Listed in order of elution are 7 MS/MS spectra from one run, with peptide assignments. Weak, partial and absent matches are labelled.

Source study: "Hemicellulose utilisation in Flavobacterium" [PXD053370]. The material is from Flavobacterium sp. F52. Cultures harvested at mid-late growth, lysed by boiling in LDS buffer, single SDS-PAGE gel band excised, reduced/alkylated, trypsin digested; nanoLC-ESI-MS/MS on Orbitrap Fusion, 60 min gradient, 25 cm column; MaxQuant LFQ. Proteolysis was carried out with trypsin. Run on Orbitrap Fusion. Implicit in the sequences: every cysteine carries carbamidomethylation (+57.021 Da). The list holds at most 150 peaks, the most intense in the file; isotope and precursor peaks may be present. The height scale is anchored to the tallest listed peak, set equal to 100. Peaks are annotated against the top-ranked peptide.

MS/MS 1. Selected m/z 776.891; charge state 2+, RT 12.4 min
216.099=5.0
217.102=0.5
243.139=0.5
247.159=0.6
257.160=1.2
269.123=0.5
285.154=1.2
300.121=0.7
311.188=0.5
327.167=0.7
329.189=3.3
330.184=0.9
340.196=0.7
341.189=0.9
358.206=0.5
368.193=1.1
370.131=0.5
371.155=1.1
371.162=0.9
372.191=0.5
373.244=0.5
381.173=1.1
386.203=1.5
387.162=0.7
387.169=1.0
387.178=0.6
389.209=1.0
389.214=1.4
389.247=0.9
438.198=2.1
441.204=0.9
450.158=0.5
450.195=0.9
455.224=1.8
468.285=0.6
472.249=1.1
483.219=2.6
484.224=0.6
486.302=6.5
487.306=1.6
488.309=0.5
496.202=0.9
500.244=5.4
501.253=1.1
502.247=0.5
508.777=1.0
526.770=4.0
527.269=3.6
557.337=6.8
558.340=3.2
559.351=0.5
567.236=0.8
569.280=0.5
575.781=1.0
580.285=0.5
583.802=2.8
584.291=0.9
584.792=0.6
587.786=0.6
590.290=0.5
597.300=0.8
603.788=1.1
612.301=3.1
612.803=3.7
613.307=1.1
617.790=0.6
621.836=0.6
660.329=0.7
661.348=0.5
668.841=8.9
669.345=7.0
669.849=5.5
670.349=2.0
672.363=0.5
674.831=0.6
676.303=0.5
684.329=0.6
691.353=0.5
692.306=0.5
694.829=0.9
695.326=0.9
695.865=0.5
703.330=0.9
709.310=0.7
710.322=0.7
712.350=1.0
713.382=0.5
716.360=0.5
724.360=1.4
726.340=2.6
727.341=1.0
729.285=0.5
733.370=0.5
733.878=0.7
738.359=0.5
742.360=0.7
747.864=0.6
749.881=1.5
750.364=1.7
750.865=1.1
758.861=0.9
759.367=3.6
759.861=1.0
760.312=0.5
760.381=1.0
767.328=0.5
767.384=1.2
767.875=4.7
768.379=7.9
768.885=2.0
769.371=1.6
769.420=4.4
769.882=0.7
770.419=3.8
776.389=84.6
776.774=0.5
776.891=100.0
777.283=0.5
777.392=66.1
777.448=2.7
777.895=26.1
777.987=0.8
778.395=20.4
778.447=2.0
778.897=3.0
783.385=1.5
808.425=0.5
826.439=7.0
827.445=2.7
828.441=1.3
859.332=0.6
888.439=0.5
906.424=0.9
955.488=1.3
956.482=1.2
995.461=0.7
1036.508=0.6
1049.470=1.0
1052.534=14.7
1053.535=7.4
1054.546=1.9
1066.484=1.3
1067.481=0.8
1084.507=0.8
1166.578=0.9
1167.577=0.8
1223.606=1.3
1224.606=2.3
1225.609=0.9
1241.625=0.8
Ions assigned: 389.247 (y3), 486.302 (y4), 557.337 (y5), 672.363 (y6), 769.420 (y7), 826.439 (y8), 955.488 (y9), 1052.534 (y10), 526.770 (y10(2+)), 1166.578 (y11), 583.802 (y11(2+)), 1223.606 (y12), 612.301 (y12(2+)), 668.841 (y13(2+)), 216.099 (b2), 386.203 (b4), 500.244 (b5), 597.300 (b6), 726.340 (b7), 995.461 (b10), 1066.484 (b11), 703.330 (b14(2+)), 808.425 (y8-H2O), 603.788 (y12-NH3(2+)), 660.329 (y13-NH3(2+)), 724.360 (y14-NH3(2+)), 368.193 (b4-H2O), 483.219 (b5-NH3), 709.310 (b7-NH3), 1049.470 (b11-NH3), 694.829 (b14-NH3(2+)), 358.206 (a4), 472.249 (a5), 767.384 (precursor-H2O(2+)), 767.875 (precursor-NH3(2+)), 776.389 (precursor(2+)), 269.123 (int(GNP)), 285.154 (int(IGN)), 340.196 (int(PNK)), 381.173 (int(PEGP)), 496.202 (int(PEGPD)), 567.236 (int(PEGPDA)), 217.102 (b2+i), 484.224 (b5-NH3+i), 487.306 (y4+i), 488.309 (y4+2i), 527.269 (y10(2+)+i), 558.340 (y5+i), 612.803 (y12(2+)+i), 613.307 (y12(2+)+2i), 669.345 (y13(2+)+i), 669.849 (y13(2+)+2i), 670.349 (y13(2+)+3i), 695.326 (b14-NH3(2+)+i), 727.341 (b7+i), 768.379 (precursor-NH3(2+)+i), 768.885 (precursor-NH3(2+)+2i), 770.419 (y7+i), 776.891 (precursor(2+)+i), 777.392 (precursor(2+)+2i), 777.895 (precursor(2+)+3i), 827.445 (y8+i), 828.441 (y8+2i), 1053.535 (y10+i), 1054.546 (y10+2i), 1067.481 (b11+i), 1167.577 (y11+i), 1224.606 (y12+i), 1225.609 (y12+2i)
Best match: SQIGNPEGPDAPNKK via the M+1 peak (prob. 0.90)
Formula: C65H106N20O24 | Cleavages seen: 12 of 14 | Neutral mass: 1551.767 Da (M+1 peak)

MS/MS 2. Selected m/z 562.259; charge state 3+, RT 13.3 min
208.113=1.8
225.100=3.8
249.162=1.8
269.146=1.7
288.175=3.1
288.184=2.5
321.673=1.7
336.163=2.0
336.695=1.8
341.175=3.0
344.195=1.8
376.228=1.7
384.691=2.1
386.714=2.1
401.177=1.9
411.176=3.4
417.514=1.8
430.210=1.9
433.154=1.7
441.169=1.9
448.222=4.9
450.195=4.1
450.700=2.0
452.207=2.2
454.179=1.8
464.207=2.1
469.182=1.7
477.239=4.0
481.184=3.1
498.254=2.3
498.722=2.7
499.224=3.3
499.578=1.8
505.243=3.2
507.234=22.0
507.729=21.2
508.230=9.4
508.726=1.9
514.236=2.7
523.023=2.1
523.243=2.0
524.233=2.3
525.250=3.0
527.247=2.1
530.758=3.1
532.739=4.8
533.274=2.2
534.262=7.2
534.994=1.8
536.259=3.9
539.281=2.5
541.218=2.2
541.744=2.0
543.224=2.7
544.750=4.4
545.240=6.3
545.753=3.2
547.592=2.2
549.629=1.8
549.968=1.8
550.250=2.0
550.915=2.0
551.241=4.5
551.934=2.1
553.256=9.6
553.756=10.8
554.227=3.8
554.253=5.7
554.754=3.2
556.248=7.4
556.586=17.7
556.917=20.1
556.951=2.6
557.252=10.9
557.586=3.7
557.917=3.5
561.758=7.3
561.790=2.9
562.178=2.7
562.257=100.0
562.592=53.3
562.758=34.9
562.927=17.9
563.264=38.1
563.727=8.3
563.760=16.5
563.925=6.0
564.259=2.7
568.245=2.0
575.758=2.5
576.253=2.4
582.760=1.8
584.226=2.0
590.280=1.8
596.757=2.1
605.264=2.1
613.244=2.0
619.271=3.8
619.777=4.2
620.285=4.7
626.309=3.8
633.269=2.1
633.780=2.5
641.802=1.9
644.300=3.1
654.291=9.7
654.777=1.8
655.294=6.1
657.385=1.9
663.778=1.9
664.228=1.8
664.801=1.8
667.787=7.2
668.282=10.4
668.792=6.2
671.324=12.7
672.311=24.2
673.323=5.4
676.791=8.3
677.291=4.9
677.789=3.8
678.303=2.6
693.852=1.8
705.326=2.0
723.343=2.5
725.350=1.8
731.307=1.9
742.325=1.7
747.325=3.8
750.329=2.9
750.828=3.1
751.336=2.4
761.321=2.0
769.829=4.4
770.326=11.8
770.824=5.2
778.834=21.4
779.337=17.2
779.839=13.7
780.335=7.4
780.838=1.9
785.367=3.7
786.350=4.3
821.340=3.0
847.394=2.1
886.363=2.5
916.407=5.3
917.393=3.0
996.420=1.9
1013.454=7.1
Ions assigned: nothing assigned
Best match: no confident match
Neutral mass: 1683.755 Da

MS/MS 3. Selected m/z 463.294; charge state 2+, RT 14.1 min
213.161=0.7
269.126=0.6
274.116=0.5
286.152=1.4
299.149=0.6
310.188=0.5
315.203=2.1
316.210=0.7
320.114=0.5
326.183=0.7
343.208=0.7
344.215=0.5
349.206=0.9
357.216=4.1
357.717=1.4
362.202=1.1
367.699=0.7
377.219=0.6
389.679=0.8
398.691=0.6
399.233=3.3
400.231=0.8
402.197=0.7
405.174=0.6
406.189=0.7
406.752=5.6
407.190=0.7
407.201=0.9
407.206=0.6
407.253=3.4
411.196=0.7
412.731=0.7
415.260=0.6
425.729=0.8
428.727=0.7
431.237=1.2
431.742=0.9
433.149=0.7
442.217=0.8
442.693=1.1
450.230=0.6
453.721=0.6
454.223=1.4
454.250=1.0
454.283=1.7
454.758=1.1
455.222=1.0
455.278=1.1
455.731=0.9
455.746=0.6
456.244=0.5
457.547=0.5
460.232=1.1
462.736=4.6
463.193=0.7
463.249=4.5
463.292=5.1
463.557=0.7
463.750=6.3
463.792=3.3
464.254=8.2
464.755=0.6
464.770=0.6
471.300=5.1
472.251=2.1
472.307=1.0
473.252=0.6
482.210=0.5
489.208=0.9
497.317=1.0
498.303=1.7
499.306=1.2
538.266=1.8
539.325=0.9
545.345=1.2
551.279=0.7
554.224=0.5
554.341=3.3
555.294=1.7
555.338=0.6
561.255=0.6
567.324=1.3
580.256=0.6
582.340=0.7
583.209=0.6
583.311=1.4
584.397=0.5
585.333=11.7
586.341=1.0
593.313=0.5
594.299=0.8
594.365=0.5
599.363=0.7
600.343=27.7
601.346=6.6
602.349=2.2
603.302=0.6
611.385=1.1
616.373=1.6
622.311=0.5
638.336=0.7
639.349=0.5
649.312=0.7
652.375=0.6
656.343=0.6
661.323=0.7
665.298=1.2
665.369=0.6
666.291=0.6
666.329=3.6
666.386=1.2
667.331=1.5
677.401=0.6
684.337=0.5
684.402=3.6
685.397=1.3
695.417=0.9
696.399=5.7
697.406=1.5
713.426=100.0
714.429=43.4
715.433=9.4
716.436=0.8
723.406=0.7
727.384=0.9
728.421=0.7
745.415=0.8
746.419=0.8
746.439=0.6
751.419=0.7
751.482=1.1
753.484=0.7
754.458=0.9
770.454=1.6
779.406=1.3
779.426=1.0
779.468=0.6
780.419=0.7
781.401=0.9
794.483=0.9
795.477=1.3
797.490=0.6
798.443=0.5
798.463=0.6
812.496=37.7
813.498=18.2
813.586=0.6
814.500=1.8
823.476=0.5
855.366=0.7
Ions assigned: nothing assigned
Best match: none found
Neutral mass: 924.573 Da

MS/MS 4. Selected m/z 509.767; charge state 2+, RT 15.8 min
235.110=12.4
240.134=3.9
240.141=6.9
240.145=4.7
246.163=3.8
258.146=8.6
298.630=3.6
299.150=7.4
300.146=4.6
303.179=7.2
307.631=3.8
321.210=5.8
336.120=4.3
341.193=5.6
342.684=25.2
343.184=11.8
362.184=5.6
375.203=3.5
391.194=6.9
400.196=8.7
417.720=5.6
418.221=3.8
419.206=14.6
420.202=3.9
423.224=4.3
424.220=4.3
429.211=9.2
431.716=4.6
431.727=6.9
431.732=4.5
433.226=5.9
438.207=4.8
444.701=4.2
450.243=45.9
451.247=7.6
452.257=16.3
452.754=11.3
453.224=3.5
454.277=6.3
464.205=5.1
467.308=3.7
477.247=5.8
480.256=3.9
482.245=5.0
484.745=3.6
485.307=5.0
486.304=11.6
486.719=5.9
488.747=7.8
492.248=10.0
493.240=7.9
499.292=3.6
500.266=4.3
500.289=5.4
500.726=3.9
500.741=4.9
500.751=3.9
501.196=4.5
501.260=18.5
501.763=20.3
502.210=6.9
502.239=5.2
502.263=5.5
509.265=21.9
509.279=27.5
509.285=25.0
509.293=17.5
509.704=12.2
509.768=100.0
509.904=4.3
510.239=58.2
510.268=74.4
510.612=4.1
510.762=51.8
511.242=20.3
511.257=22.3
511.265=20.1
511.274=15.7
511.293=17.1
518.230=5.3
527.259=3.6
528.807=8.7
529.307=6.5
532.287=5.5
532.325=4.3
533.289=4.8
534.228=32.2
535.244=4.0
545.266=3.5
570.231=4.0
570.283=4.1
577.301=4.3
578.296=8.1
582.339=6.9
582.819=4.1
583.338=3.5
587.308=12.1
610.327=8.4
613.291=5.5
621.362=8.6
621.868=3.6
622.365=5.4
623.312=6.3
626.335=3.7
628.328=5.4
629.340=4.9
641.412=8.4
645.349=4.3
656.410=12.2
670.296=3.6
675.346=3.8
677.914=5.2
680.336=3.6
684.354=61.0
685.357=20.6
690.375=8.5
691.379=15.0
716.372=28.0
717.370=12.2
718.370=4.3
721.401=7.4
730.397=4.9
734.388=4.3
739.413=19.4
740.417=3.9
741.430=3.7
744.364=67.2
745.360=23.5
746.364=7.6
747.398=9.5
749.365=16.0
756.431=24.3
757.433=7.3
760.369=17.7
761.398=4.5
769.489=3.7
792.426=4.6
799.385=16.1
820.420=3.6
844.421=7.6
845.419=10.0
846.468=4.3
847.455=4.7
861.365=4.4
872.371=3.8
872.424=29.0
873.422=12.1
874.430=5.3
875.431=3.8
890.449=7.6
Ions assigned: 485.307 (y4), 641.412 (y5), 321.210 (y5(2+)), 756.431 (y6), 452.257 (y7(2+)), 534.228 (b4), 744.364 (b6), 872.424 (b7), 258.146 (y2-NH3), 739.413 (y6-NH3), 307.631 (b5-NH3(2+)), 235.110 (a2), 716.372 (a6), 501.260 (precursor-NH3(2+)), 509.768 (precursor(2+)), 419.206 (int(FDR)), 501.763 (precursor-NH3(2+)+i), 502.263 (precursor-NH3(2+)+2i), 510.268 (precursor(2+)+i), 717.370 (a6+i), 718.370 (a6+2i), 740.417 (y6-NH3+i), 757.433 (y6+i), 873.422 (b7+i), 874.430 (b7+2i), 875.431 (b7+3i)
Best match: DFDRPLQK (prob. 0.95)
Formula: C45H71N13O14 | Cleavages seen: 6 of 7 | Neutral mass: 1017.519 Da

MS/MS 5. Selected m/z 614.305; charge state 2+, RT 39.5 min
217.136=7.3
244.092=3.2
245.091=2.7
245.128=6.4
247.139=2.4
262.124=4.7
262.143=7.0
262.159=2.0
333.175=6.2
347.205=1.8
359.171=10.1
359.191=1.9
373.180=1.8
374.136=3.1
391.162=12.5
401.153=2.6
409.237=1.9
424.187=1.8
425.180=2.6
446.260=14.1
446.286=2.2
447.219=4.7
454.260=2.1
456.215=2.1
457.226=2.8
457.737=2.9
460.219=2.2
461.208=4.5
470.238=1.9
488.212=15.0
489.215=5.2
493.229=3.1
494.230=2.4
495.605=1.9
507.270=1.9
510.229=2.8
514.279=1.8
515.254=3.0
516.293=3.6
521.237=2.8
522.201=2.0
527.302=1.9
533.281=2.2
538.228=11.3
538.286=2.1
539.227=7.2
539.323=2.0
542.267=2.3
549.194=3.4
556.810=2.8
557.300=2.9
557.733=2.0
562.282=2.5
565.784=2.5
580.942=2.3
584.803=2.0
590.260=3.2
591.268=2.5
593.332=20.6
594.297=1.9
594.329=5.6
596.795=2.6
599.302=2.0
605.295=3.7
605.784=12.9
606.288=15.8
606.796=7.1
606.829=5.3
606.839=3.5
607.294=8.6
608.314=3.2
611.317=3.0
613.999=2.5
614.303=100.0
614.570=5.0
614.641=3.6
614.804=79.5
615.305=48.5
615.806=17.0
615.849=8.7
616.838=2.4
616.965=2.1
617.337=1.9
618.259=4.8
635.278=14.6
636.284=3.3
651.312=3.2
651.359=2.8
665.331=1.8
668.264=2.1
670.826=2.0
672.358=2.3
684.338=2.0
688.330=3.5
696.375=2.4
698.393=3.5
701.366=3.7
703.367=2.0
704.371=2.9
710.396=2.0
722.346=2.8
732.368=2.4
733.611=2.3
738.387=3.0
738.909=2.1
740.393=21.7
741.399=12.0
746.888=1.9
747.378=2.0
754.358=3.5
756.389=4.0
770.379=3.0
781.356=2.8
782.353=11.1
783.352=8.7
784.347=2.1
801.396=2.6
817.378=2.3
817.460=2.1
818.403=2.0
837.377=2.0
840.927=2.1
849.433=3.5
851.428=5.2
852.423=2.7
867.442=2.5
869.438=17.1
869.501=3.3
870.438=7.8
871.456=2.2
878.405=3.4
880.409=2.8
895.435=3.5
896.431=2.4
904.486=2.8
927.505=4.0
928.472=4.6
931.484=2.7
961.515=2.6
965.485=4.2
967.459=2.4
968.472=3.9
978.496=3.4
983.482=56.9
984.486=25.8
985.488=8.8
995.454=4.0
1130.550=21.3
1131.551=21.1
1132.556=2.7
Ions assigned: nothing assigned
Best match: no reliable match
Neutral mass: 1226.595 Da

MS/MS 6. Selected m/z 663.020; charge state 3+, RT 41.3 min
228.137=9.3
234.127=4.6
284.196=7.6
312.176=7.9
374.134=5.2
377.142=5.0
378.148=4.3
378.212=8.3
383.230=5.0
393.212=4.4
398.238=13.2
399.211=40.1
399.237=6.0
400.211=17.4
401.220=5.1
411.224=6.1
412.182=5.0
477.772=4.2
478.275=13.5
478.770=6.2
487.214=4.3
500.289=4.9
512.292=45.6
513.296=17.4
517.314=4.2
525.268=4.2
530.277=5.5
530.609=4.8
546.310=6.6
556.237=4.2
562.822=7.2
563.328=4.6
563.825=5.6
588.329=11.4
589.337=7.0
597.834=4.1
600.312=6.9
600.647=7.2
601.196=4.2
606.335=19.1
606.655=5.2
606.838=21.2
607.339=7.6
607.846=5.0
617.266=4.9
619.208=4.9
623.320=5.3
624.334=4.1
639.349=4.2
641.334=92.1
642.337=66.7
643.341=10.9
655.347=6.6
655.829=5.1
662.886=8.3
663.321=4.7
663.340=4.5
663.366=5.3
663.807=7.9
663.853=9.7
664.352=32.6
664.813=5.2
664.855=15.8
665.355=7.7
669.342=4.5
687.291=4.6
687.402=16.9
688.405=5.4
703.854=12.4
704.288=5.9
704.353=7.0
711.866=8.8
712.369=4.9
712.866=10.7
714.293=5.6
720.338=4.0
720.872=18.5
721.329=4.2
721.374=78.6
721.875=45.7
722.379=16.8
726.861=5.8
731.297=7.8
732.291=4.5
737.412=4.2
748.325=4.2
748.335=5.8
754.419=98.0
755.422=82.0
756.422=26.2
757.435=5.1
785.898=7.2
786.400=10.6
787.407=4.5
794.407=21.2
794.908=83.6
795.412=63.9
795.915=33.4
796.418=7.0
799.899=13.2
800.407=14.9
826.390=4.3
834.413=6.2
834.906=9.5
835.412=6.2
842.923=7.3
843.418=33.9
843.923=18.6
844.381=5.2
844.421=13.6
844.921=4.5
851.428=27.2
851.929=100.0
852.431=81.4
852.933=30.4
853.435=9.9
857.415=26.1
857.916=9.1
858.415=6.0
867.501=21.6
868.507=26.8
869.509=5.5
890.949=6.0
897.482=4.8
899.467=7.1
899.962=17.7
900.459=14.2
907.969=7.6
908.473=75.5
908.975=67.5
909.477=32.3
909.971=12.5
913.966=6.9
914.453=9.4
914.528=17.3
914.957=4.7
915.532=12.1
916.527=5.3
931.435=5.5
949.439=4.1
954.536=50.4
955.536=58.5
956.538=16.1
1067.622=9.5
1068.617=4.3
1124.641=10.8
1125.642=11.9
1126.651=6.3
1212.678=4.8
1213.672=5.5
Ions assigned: nothing assigned
Best match: unidentified
Neutral mass: 1986.038 Da
Seems to contain ions of: AVLNFNDSGLSILEISHR, 3+, precursor 662.35. Ions: 284.196 (b3), 312.176 (y2), 398.238 (b4), 399.211 (y3), 512.292 (y4), 641.334 (y5), 754.419 (y6), 867.501 (y7), 954.536 (y8), 1067.622 (y9), 1124.641 (y10)

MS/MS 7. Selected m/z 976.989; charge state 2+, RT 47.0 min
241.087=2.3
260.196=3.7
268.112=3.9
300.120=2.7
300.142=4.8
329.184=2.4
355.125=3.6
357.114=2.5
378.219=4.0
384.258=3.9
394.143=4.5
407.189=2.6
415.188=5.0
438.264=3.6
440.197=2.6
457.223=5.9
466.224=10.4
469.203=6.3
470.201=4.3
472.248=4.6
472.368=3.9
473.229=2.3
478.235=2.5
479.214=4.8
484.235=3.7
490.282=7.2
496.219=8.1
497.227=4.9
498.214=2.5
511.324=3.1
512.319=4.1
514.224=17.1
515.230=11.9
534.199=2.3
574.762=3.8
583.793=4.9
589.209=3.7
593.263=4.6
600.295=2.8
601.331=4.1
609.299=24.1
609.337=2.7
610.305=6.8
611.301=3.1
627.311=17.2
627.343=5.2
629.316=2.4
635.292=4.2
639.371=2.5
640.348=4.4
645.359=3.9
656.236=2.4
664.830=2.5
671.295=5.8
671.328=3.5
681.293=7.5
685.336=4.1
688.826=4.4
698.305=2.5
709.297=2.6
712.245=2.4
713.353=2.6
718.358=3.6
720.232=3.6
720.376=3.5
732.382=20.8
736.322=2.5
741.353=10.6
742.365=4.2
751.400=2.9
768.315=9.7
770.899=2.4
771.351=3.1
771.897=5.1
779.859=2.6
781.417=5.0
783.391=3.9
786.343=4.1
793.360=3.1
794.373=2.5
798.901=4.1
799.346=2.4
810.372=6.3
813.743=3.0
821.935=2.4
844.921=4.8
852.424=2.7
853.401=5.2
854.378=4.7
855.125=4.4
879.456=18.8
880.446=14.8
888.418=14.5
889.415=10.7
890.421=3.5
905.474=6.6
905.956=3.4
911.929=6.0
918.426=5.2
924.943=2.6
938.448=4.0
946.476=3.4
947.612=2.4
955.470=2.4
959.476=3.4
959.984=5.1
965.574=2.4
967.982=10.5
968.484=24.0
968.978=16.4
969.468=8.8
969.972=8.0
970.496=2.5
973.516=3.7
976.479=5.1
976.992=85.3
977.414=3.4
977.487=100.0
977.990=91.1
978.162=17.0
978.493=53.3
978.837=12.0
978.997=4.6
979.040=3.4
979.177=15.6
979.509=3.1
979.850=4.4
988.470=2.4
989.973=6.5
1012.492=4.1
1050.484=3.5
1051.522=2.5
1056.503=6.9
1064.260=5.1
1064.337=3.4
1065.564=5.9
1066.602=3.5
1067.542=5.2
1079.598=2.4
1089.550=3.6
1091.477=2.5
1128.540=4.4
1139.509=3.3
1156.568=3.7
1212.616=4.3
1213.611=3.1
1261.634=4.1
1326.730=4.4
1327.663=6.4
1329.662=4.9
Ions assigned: nothing assigned
Best match: none found
Neutral mass: 1951.963 Da